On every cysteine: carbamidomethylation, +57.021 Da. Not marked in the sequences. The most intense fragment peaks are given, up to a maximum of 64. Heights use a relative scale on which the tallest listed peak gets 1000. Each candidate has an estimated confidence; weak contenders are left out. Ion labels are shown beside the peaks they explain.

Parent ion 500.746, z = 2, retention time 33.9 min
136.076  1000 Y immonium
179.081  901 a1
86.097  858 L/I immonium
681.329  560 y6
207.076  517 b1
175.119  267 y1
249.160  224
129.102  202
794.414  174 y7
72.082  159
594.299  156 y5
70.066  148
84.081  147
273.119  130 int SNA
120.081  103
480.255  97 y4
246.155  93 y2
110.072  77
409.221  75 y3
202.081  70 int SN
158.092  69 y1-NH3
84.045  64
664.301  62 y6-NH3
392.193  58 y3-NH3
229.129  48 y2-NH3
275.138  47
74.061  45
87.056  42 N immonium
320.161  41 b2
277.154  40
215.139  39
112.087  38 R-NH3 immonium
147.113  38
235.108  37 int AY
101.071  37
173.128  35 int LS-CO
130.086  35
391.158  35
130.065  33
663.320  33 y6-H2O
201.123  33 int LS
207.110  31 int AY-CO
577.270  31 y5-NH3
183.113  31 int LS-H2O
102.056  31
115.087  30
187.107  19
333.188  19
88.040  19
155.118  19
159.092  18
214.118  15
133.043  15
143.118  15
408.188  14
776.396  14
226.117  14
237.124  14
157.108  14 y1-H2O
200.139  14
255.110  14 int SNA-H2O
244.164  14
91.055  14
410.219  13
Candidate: (+43.01)-YLSNAYAR [almost certain]
Mods: carbamylation on the N-terminus; Molecular formula: C44H65N13O14; Calculated mass: 999.4774 Da; Intensity explained: 76%; Backbone bonds with an ion: 7 of 7; Protein match: Chloride intracellular channel protein 1 (CLIC1, O00299); Residues: 209-216; Measured neutral mass: 999.477 Da

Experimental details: The sample was taken from Homo sapiens. Proteins were proteolysed with trypsin. Peptides were fragmented with HCD.